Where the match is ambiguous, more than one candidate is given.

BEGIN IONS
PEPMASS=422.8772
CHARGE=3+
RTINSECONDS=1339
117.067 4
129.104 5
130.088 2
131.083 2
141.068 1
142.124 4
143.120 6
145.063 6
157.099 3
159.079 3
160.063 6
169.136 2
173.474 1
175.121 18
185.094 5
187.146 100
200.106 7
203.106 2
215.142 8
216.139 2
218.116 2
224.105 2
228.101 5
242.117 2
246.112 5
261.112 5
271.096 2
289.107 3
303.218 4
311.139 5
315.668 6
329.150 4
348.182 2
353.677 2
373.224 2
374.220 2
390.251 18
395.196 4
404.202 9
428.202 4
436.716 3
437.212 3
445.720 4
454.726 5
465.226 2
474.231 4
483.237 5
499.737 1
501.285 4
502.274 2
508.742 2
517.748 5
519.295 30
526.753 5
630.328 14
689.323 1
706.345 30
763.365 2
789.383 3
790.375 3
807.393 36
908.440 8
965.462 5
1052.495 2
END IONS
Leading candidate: unidentified

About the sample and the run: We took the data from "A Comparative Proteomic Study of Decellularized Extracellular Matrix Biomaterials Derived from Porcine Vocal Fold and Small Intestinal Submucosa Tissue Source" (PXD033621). Organism(s): Sus scrofa. Recorded for this sample: material: small intestinal submucosa; treatment: decellularized (commercial). Cleaved with trypsin. The mass spectrometer was Orbitrap Fusion.